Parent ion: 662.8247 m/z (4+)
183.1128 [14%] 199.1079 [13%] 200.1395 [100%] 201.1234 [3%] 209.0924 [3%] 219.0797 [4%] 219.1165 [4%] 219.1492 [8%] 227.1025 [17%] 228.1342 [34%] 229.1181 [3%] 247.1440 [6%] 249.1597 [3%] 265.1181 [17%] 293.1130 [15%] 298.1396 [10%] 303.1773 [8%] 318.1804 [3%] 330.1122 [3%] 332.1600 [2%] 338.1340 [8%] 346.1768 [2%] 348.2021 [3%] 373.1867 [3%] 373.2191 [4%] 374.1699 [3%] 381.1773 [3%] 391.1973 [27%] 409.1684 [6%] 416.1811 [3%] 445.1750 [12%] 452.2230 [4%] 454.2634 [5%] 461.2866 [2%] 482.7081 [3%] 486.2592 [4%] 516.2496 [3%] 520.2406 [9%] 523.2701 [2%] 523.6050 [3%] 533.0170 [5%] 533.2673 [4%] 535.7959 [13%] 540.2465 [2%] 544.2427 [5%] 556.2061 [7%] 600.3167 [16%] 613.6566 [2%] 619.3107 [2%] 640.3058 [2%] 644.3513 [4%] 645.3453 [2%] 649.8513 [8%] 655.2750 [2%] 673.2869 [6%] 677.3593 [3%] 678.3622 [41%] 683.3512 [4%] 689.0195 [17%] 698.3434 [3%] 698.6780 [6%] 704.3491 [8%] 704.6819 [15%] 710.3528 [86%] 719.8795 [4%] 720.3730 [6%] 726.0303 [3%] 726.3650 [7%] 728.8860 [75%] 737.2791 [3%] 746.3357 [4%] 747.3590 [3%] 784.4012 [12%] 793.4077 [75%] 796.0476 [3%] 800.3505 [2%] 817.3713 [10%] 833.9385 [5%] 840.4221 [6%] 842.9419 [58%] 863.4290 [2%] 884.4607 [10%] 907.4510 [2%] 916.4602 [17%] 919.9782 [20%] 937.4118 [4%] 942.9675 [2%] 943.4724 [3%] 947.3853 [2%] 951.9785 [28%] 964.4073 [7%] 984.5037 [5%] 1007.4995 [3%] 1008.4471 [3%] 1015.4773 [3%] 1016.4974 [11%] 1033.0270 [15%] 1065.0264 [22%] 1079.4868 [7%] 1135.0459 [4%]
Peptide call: NLYEPEAM[Oxidation]VETGVEYHAIGRPTR [99%]
Modified residues: oxidation on M8 | Molecular formula: C115H178N32O38S | Calculated mass: 2647.2701 Da | Precursor mass error: -0.1 ppm | Explained intensity: 79% | Taxon: Cupriavidus necator | Order not fixed by the main ion series: N1-L2, H16-R20, P21-R23
Fragment assignments: [(200.1395, "a2"), (710.3528, "y19^3"), (793.4077, "y14^2"), (728.8860, "y13^2"), (842.9419, "y15^2"), (678.3622, "y12^2"), (228.1342, "b2"), (951.9785, "y17^2"), (391.1973, "b3"), (1065.0264, "y19^2"), (919.9782, "y17-CH4SO^2"), (265.1181, "int(YE-CO)"), (227.1025, "int(EP)"), (916.4602, "y16^2"), (600.3167, "y10^2"), (293.1130, "int(YE)"), (1033.0270, "y19-CH4SO^2"), (535.7959, "y9^2"), (199.1079, "int(PT)"), (445.1750, "int(PEAM[Oxidation])"), (784.4012, "y14-H2O^2"), (1016.4974, "y18^2"), (298.1396, "int(PEA)"), (884.4607, "y16-CH4SO^2"), (817.3713, "b7"), (520.2406, "b4"), (303.1773, "y8^3"), (649.8513, "y11^2"), (964.4073, "b8"), (673.2869, "int(PEAM[Oxidation]VE)"), (720.3730, "y13-NH3^2"), (544.2427, "int(PEAM[Oxidation]V)"), (833.9385, "y15-H2O^2"), (454.2634, "y8^2"), (984.5037, "y18-CH4SO^2"), (219.0797, "int(AM[Oxidation])"), (719.8795, "y13-H2O^2"), (373.2191, "y3"), (486.2592, "y13^3"), (746.3357, "b6"), (201.1234, "int(VE-CO)"), (374.1699, "b3-NH3"), (943.4724, "y17-NH3^2"), (229.1181, "int(VE)"), (209.0924, "int(EP-H2O)"), (1007.4995, "y18-H2O^2"), (373.1867, "b3-H2O"), (947.3853, "b8-NH3"), (907.4510, "y16-H2O^2"), (942.9675, "y17-H2O^2"), (800.3505, "b7-NH3")]

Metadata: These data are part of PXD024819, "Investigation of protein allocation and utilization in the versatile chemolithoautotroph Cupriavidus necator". Derived from Cupriavidus necator H16. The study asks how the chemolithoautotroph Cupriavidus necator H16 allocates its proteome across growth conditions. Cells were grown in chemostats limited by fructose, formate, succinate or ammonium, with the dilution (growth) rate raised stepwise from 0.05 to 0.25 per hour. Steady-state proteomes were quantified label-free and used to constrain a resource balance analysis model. Sample details: strain: H16 (DSM 428); genome: GCA_000009285.2; material: whole cells; setting: chemostat steady state; medium: minimal medium, ammonium limitation (fructose carbon source); dilution rate: 0.20 per hour. Proteins were subjected to digestion with trypsin. Mass spectrometer: Q Exactive HF. Fragmentation method: HCD.